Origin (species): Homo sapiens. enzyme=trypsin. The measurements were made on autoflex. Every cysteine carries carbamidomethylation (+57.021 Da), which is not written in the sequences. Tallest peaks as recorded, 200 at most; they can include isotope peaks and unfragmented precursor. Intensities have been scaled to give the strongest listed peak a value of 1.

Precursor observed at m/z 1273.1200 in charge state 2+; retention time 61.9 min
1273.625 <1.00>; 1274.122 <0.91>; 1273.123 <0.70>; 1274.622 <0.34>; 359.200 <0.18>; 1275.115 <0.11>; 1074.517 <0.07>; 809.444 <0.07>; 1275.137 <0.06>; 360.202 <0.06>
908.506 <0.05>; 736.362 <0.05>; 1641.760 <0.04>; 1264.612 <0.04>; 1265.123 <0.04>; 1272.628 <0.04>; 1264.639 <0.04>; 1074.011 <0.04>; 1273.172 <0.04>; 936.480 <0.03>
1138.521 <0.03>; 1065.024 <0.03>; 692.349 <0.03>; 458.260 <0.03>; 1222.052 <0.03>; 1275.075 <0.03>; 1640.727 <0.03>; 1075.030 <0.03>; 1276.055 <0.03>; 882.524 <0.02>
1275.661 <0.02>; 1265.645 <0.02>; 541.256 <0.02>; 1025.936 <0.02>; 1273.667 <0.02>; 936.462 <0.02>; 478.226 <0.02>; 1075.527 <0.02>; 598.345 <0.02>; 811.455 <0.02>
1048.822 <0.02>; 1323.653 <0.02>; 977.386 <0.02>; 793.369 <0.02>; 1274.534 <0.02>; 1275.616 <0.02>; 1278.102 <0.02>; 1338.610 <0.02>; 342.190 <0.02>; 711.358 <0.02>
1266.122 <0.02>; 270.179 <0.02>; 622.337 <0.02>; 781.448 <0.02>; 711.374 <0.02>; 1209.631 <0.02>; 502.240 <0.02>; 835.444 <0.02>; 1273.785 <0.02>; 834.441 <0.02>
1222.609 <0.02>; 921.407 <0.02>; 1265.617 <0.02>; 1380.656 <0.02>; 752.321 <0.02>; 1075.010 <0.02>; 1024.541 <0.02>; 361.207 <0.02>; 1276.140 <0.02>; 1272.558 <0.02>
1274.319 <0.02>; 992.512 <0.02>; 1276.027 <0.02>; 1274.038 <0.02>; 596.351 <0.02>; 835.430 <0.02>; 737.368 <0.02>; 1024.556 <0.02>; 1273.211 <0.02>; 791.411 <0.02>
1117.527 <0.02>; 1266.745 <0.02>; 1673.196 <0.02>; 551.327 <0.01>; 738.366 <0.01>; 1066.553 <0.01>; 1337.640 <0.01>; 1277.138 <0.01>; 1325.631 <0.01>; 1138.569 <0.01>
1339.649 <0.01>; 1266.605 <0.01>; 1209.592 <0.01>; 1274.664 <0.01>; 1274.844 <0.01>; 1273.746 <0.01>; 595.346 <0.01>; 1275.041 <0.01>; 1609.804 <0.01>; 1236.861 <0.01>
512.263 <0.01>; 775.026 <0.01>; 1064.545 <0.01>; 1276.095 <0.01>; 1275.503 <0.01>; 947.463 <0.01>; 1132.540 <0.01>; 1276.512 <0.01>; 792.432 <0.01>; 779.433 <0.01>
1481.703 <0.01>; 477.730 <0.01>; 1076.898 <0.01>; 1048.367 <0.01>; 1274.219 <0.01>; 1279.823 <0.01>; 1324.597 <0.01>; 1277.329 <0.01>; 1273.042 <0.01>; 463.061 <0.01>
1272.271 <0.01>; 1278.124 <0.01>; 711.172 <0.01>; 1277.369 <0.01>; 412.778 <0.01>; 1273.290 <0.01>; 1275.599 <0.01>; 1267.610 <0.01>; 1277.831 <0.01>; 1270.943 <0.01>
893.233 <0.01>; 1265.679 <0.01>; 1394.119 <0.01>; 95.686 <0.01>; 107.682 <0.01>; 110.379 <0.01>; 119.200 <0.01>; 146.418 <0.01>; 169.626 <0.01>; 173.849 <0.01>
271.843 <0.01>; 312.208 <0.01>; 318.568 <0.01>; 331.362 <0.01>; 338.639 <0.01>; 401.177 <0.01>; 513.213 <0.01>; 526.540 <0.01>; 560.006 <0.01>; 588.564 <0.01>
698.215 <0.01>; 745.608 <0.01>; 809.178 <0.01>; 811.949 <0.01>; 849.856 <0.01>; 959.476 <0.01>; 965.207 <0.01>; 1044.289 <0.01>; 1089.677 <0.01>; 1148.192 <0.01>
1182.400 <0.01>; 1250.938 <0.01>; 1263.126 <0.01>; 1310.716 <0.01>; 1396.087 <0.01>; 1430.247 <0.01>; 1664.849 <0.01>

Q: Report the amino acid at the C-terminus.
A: Arginine [R].

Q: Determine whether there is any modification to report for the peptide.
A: Yes, it bears deamidation on N19.

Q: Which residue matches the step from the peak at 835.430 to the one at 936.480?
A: The gap comes to 101.050. The residue that fits is threonine (T), residue mass 101.048.

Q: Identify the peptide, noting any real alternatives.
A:
- GLVEPVDVVDNADGTQTVN[+0.9840]YVPSR, 95%

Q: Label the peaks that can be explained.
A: 1273.123 parent^2, 359.200 y3, 1074.517 y20^2 iso1, 809.444 b8, 360.202 y3 iso1, 908.506 b9, 736.362 y6, 1264.612 parent-17^2, 1265.123 parent-17^2 iso1, 1074.011 y20^2, 936.480 y8, 1138.521 y21^2, 1065.024 y20-18^2, 692.349 b7-18, 1323.653 b13, 1266.122 parent-17^2 iso3, 270.179 b3, 781.448 a8, 1222.609 y11, 1265.617 parent-17^2 iso2, 1380.656 b14, 1075.010 y20^2 iso2, 361.207 y3 iso2, 835.430 y7, 737.368 y6 iso1, 738.366 y6 iso2, 1337.640 y12, 595.346 b6, 1064.545 y9, 1481.703 b15

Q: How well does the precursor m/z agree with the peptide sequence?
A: That is an error of -3.5 ppm, since the calculated m/z is 1273.1245.

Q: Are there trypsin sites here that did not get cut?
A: There are none.